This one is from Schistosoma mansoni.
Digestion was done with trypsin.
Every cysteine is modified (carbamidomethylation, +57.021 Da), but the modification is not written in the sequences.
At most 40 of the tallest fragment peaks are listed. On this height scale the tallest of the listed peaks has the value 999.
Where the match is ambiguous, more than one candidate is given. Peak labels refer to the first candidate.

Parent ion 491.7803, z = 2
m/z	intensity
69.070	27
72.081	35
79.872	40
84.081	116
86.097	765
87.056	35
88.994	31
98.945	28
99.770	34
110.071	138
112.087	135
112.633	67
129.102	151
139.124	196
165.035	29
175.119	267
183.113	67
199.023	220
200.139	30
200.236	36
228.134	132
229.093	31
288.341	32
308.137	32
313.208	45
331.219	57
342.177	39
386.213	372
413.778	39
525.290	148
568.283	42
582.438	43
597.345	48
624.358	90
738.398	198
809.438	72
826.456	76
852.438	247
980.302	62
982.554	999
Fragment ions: 175.119 -> y1 +R, 386.213 -> y3 +PN, 228.134 -> b2 +IN, 342.177 -> b3 +N, 597.345 -> b5 +VR, 525.290 -> y4-NH3, 624.358 -> y5-NH3, 738.398 -> y6-NH3, 852.438 -> y7-NH3, 200.139 -> a2, 982.554 -> precursor, 229.093 -> internal-NN, 72.081 -> imm V, 86.097 -> imm L/I, 87.056 -> imm N, 112.087 -> imm R-NH3
Candidate peptides:
#1 INNVRPNR: strong
Chemical formula: C40H71N17O12; Monoisotopic mass: 981.5468 Da; Mass error: -0.8 ppm; Backbone bonds with an ion: 4 of 7; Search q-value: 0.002; Measured neutral mass: 981.546 Da; Order not fixed by the main ion series: I1-N2, V4-R5, P6-N7